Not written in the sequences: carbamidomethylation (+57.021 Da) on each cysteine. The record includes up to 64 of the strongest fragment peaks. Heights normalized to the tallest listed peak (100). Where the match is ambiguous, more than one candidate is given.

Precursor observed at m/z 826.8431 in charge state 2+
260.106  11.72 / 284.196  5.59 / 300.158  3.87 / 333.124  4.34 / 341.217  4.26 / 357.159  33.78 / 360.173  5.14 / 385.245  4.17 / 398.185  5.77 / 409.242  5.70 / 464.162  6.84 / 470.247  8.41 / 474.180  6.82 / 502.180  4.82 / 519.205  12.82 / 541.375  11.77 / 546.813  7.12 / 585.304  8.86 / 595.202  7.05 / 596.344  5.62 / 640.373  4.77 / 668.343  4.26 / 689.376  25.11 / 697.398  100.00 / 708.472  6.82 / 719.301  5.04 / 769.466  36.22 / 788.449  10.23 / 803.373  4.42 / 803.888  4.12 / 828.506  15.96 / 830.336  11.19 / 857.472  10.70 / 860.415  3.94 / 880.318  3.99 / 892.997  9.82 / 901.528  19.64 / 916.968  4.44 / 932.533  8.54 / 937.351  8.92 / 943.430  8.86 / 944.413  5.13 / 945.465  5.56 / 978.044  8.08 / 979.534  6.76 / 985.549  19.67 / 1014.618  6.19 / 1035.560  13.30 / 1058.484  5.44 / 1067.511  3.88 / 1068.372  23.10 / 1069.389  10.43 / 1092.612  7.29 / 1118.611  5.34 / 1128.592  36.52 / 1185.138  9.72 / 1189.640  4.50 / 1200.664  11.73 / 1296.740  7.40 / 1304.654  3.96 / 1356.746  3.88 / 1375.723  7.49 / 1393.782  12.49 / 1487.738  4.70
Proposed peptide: MMSGGMPGMGMPMQLP
ID confidence: 0.80
Assignments:
b5 464.162
y5 585.304
b6 595.202
b9 880.318
b10 937.351
y9-NH3 944.413
y10 1058.484
b11 1068.372

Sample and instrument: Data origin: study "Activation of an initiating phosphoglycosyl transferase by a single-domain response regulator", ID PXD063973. The analysed material came from Myxococcus xanthus DK 1622. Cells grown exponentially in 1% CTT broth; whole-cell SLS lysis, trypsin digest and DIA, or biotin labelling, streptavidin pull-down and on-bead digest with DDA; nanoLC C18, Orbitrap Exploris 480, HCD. Experimental condition: strain: DK1622 background; material: cells. enzyme=trypsin. Mass spectrometer Orbitrap Exploris 480, fragmentation HCD.